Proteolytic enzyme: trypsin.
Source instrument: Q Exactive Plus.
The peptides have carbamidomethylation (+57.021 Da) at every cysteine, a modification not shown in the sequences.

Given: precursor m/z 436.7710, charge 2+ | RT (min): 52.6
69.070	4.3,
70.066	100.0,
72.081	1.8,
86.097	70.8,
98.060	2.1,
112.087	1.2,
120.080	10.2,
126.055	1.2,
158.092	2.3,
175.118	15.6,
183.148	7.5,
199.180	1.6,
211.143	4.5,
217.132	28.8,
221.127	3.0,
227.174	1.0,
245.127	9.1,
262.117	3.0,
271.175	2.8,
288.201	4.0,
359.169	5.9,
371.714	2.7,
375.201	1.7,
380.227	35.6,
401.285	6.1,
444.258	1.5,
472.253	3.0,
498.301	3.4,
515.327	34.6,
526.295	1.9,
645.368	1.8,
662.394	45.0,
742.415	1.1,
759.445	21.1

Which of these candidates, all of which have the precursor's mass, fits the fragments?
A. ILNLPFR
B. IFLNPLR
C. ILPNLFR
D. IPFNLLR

D (IPFNLLR).

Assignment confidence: confident, 99%
Ions assigned:
175.12,y1 +R
288.20,y2 +L
401.29,y3 +L
515.33,y4 +N
662.39,y5 +F
759.45,y6 +P
380.23,y6++
211.14,b2 +IP
472.25,b4 +FN
158.09,y1-NH3
271.18,y2-NH3
498.30,y4-NH3
645.37,y5-NH3
742.42,y6-NH3
371.71,y6-NH3++
183.15,a2
444.26,a4
199.18,int(LL-CO)
217.13,int(PF-CO)
227.17,int(LL)
245.13,int(PF)
262.12,int(FN)
359.17,int(PFN)
375.20,int(FNL)
70.07,Imm-P
86.10,Imm-L/I
112.09,Imm-R-NH3
120.08,Imm-F